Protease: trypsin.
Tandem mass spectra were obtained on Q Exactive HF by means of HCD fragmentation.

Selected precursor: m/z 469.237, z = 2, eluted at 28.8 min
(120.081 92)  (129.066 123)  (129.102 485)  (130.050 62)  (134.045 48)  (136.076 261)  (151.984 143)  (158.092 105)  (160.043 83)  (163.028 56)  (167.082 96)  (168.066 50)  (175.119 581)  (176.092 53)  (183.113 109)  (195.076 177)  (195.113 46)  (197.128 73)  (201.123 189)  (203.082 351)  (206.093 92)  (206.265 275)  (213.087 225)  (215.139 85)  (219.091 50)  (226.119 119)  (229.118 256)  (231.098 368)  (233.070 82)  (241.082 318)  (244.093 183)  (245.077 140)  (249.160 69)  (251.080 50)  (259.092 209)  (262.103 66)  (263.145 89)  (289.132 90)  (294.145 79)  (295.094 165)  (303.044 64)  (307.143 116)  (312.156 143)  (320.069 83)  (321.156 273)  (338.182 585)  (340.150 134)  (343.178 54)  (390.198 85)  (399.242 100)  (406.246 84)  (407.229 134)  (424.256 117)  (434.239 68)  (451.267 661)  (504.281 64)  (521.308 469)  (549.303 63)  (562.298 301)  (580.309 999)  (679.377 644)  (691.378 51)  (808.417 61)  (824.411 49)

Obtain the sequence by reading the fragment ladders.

The neutral mass is 936.459 Da for the 2+ precursor at m/z 469.237.

y-ion series, C-terminus onward, starting at 19.018 (water plus a proton):
y1 175.119: +156.101 = R
y2 338.182: +163.063 = Y
y3 451.267: +113.085 = L/I
y4 580.309: +129.042 = E
y5 679.377: +99.068 = V
y6 808.417: +129.040 = E
Last y ion to whole peptide (MH+): 129.05 = E

EEVEIYR is the matched peptide, and its calculated mass is 936.455 Da. Note that the steps do not separate L from I.

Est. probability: 99%
Interpreted peaks: y1 at 175.12 | y2 at 338.18 | y3 at 451.27 | y4 at 580.31 | y5 at 679.38 | y6 at 808.42 | b2 at 259.09 | y1-NH3 at 158.09 | y2-NH3 at 321.16 | y3-NH3 at 434.24 | y4-H2O at 562.30 | b2-H2O at 241.08 | b3-H2O at 340.15 | a2 at 231.10 | internal EV-CO at 201.12 | internal EV at 229.12 | immonium Y at 136.08